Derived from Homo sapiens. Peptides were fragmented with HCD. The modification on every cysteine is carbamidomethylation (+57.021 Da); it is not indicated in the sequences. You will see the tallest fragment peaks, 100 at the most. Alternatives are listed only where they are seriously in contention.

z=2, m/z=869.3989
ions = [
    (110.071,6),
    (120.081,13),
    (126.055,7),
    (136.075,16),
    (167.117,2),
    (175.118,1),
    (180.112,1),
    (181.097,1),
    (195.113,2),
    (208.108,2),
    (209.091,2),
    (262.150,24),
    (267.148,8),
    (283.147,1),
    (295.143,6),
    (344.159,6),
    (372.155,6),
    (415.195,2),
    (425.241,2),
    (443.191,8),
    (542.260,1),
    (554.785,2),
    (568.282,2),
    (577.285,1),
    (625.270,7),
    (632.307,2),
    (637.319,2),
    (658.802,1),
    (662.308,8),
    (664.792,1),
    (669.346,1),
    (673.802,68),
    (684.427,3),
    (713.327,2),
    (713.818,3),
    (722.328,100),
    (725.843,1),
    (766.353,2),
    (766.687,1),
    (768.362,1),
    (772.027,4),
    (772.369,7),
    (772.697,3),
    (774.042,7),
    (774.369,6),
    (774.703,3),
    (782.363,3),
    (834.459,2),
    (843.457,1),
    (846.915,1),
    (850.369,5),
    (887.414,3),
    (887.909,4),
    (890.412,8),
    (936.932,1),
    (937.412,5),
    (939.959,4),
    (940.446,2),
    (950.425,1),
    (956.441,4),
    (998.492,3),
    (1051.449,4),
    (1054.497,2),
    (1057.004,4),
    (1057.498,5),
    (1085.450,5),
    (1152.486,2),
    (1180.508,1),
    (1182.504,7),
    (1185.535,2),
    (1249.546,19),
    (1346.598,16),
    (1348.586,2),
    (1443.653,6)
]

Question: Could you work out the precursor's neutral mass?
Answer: A neutral mass of 1736.783 Da follows from (m/z − 1.00728) × 2.

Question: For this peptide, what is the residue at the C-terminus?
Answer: R, that is, arginine.

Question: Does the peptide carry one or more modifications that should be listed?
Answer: No, none to report.

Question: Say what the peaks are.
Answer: 120.08: immonium F | 167.12: int. PP-CO | 175.12: y1 | 195.11: int. PP | 262.15: y2 | 267.15: a2 | 295.14: b2 | 625.27: y12²⁺ | 662.31: y6 | 664.79: y13-H2O²⁺ | 673.80: y13²⁺ | 713.33: y14-H2O²⁺ | 713.82: y14-NH3²⁺ | 722.33: y14²⁺ | 850.37: y8 | 1051.45: y10 | 1152.49: y11 | 1249.55: y12 | 1346.60: y13 | 1443.65: y14

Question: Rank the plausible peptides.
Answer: FFPPPTNSGMPTSDSR
How sure: 99%

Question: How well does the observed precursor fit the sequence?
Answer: Calculation gives m/z 869.3987, hence an error of +0.2 ppm.